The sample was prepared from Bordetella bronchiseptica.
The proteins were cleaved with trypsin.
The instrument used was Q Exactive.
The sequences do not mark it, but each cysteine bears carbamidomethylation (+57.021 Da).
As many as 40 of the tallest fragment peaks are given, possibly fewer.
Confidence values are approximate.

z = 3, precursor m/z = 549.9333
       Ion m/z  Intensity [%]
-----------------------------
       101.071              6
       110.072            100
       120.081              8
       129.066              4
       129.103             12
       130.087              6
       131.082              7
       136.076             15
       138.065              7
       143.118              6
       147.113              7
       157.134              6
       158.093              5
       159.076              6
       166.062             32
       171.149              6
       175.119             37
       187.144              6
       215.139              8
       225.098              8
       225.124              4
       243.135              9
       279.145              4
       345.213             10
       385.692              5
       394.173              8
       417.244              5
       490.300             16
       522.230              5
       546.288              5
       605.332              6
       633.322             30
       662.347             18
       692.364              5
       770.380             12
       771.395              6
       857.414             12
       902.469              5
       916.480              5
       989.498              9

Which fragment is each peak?
y1: 175.119
y4: 490.300
y5: 605.332
y6: 662.347
y10: 989.498
b1: 166.062
b2: 279.145
b3: 394.173
b4: 522.230
y1-NH3: 158.093
a1: 138.065
int TI-CO: 187.144
int TI: 215.139
imm(Q): 101.071
imm(H): 110.072

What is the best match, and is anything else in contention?
* [+27.9949]-HIDQHGGNVGDTTIR, 90%

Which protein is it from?
CBS domain protein (L490_1908, A0ABR4RDF1), residues 59 to 73.